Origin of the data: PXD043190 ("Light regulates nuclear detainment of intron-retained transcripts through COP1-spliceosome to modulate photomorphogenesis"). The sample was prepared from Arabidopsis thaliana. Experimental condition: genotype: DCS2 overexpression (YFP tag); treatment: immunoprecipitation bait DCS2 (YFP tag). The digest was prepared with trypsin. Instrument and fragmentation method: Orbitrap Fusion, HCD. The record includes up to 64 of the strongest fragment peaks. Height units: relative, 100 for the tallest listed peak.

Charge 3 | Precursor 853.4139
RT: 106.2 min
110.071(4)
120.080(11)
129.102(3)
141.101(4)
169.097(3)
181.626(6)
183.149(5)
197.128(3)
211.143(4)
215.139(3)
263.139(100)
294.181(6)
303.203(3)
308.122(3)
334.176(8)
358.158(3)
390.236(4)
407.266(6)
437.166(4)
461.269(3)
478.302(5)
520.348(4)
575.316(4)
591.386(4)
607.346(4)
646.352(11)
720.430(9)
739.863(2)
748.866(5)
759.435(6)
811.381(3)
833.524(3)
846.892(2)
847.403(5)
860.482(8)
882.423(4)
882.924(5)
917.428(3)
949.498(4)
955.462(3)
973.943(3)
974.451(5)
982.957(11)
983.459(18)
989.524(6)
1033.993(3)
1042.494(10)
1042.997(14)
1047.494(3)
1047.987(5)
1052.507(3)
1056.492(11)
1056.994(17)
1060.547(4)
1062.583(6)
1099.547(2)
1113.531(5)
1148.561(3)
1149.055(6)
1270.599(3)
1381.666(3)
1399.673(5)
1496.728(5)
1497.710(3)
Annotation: {"263.139": "y2", "334.176": "y3", "1052.507": "y11", "1270.599": "b11", "811.381": "b14 2+", "846.892": "b15 2+", "882.423": "b16 2+", "982.957": "b19 2+", "1056.492": "b20 2+", "1148.561": "b22 2+", "917.428": "b17-NH3 2+", "973.943": "b19-H2O 2+", "974.451": "b19-NH3 2+", "1047.494": "b20-H2O 2+", "1047.987": "b20-NH3 2+", "847.403": "parent-H2O 3+", "141.101": "internal AP-CO", "169.097": "internal AP", "183.149": "internal PI-CO", "211.143": "internal PI", "110.071": "H immonium", "120.080": "F immonium", "882.924": "b16 2+ 13C", "983.459": "b19 2+ 13C", "1056.994": "b20 2+ 13C", "1149.055": "b22 2+ 13C"}
Assignment: KNEETGWNTPIHVDAASGGFIAPF
Match confidence: highly likely
Mods: none; Chemical formula: C116H168N30O36; Error: -1.5 ppm; Explained intensity: 58%; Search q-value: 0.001; Precursor neutral mass: 2557.220 Da; Cleavage: one end was not made by the enzyme; Order taken from the database: K1-I11, H12-V13, S17-G19, P23-F24